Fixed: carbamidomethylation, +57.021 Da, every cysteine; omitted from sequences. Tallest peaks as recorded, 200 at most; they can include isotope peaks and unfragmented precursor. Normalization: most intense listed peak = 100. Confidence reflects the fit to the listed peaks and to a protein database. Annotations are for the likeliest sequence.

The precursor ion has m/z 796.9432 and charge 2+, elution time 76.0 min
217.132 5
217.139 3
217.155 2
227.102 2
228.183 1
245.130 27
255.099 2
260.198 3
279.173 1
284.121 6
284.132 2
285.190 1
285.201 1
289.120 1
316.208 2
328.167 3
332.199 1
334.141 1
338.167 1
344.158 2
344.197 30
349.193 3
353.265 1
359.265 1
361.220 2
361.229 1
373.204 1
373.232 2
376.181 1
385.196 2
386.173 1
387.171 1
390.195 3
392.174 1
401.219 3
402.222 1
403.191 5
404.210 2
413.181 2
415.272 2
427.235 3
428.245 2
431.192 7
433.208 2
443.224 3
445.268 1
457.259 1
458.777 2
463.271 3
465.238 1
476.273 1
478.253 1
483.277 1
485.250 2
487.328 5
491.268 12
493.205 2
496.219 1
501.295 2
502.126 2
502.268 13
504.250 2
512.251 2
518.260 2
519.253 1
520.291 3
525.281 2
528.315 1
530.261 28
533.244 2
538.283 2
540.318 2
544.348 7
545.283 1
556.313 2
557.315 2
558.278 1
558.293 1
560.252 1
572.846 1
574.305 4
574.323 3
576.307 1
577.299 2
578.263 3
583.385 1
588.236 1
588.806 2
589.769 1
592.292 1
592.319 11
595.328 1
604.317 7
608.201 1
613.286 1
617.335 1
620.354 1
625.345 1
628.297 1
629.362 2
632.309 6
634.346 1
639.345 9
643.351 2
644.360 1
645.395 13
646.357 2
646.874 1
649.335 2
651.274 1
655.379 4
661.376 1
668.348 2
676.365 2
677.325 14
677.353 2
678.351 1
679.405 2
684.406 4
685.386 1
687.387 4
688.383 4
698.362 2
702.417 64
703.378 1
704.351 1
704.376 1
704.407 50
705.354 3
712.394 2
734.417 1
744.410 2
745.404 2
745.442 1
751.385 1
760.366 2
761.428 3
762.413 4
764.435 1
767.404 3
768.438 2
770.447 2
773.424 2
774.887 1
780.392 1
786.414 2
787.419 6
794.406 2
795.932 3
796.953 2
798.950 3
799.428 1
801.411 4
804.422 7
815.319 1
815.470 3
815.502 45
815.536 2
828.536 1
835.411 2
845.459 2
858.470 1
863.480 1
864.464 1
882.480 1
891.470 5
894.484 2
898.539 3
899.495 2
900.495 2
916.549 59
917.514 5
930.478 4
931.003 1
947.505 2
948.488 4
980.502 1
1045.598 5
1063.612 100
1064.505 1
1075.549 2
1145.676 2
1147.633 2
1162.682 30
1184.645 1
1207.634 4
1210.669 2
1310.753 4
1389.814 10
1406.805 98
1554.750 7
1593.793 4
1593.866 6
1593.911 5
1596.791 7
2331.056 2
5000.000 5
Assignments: {"260.198": "y2", "359.265": "y3", "487.328": "y4", "544.348": "y5", "645.395": "y6", "702.417": "y7", "815.502": "y8", "916.549": "y9", "458.777": "y9++", "1063.612": "y10", "1162.682": "y11", "655.379": "y12++", "1406.805": "y13", "768.438": "y14++", "284.121": "b3", "431.192": "b4", "530.261": "b5", "677.325": "b6", "891.470": "b8", "948.488": "b9", "684.406": "y7-H2O", "685.386": "y7-NH3", "898.539": "y9-H2O", "1045.598": "y10-H2O", "1145.676": "y11-NH3", "572.846": "y11-H2O++", "646.874": "y12-NH3++", "413.181": "b4-H2O", "512.251": "b5-H2O", "760.366": "b7-H2O", "930.478": "b9-H2O", "502.268": "a5", "649.335": "a6", "227.102": "internal EP", "245.130": "internal PF", "344.158": "internal GTGQ", "344.197": "internal PFV", "491.268": "internal PFVF", "592.319": "internal PFVFT"}
Best hit: GEPFVFTIGTGQVIK (0.99)
Mods: none
Chemical formula: C75H117N17O21
Intensity explained: 60%
Stretches of unproven order: I14-K15

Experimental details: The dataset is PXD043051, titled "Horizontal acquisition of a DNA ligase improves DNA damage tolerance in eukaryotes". Origin (species): Adineta vaga. Conditions of this sample: material: whole animal soluble protein extract. enzyme=trypsin. Instrument for these spectra: timsTOF Pro.